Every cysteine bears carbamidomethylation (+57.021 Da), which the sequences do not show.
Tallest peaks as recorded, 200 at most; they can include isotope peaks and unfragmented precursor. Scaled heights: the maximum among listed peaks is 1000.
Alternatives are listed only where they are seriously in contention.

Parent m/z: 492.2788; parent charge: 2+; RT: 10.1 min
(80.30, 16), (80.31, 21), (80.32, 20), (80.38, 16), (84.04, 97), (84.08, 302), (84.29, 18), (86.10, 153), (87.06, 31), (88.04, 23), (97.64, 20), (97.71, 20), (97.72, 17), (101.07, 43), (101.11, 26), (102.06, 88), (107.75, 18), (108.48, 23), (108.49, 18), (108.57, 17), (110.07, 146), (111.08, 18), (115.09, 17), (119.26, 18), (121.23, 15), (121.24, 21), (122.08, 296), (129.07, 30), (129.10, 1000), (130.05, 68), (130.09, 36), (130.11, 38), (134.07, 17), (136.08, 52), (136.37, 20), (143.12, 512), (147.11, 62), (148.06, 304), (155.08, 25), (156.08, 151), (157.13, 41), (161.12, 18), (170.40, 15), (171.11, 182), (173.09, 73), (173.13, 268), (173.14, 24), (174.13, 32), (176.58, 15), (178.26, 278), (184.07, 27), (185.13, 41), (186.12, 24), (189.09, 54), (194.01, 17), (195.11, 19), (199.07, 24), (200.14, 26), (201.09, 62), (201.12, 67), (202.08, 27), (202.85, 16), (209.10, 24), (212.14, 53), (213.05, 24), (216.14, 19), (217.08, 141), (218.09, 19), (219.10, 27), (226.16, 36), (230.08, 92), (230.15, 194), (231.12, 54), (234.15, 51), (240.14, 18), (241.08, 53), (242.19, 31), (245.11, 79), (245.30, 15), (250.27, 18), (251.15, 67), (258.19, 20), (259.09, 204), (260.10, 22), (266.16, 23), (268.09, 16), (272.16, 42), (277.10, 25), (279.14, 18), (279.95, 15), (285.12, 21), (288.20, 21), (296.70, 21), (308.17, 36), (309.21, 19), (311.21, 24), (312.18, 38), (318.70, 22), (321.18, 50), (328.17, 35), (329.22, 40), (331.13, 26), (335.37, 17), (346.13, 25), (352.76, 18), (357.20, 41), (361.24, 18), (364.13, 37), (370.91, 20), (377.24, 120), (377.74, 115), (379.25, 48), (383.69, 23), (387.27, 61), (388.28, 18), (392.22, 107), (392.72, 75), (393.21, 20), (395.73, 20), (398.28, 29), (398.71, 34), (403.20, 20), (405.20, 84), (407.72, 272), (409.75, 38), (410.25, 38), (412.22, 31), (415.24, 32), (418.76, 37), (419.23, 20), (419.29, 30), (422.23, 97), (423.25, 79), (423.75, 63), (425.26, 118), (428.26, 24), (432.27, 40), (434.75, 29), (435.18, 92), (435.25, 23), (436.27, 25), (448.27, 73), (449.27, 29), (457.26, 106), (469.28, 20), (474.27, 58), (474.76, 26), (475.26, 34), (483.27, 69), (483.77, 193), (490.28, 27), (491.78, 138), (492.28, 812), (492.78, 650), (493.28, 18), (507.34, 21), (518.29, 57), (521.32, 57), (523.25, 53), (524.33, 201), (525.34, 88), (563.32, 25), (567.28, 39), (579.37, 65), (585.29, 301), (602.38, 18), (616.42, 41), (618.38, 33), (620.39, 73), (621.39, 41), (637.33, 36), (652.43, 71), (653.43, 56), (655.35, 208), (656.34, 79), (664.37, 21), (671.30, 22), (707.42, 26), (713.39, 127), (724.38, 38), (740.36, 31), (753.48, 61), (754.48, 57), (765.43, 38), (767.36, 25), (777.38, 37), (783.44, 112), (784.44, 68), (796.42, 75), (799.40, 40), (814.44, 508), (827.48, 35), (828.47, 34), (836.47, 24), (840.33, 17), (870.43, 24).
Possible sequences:
  SIKHLKEE	0.99
Molecular formula: C43H74N12O14 | Theoretical neutral mass: 982.5447 Da | Precursor mass error: -1.7 ppm | Bonds covered: 6 of 7 | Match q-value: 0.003 | Species: Homo sapiens | Measured neutral mass: 982.543 Da | Residues whose order the peaks leave open: S1-I2
Interpreted peaks: y1 = 148.06; y2 = 277.10; y3 = 405.20; y4 = 518.29; y5 = 655.35; y5 2+ = 328.17; y6 = 783.44; y6 2+ = 392.22; b2 = 201.12; b3 = 329.22; b5 = 579.37; b7 2+ = 418.76; y1-H2O = 130.05; y2-H2O = 259.09; y5-H2O = 637.33; y6-H2O = 765.43; b3-H2O = 311.21; b4-H2O = 448.27; b7-H2O 2+ = 409.75; a2 = 173.13; precursor-NH3 2+ = 483.77; precursor 2+ = 492.28; internal-IKH = 379.25; internal-KHLK = 507.34; E-H2O immonium = 84.04; K-NH3 immonium = 84.08; L/I immonium = 86.10; K immonium = 101.11; E immonium = 102.06; H immonium = 110.07; H immonium M+1 = 111.08; a2 M+1 = 174.13; y2-H2O M+1 = 260.10; y6 2+ M+1 = 392.72; b7-H2O 2+ M+1 = 410.25; b4-H2O M+1 = 449.27; y6 M+1 = 784.44

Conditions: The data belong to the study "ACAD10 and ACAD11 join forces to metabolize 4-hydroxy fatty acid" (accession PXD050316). Sample origin: Homo sapiens. Experimental condition: material: cell lysate affinity pull-down; extract: anti-HA pull-down. The protein sample was treated with Glu-C for digestion. The spectra come from Orbitrap Fusion Lumos, and fragmentation was by HCD.